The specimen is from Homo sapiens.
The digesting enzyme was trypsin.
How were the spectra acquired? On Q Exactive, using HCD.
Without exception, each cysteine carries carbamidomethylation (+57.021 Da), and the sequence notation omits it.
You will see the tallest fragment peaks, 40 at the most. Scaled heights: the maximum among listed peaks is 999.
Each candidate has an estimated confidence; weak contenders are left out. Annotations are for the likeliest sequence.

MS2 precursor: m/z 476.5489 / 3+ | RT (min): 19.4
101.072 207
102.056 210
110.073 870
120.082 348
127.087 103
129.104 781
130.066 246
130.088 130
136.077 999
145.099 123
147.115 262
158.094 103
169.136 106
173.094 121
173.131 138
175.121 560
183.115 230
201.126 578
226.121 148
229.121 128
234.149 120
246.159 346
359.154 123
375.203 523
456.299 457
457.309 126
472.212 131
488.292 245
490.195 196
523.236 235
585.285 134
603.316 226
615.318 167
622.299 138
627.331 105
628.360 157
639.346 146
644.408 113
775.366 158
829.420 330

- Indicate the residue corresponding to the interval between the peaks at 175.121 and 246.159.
  It works out to 71.038, which fits alanine (A) (residue mass 71.037).

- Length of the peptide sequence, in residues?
  12 residues in total.

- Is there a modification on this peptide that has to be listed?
  None to report.

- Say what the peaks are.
  175.121 = y1 +R, 246.159 = y2 +A, 375.203 = y3 +E, 488.292 = y4 +L, 603.316 = y5 +D, 775.366 = y7 +GD, 158.094 = y1-NH3, 226.121 = b2-H2O, 102.056 = immonium E, 136.077 = immonium Y

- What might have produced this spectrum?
  DKDMYGDDLEAR, probability 0.99

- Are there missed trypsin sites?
  Total missed: 1 (after K2).

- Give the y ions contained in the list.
  y1, y2, y3, y4, y5 and y7.

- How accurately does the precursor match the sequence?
  Expected m/z 476.5418; deviation +15.0 ppm.

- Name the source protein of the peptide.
  SNW domain-containing protein 1 (SNW1, Q13573), residues 455 to 466.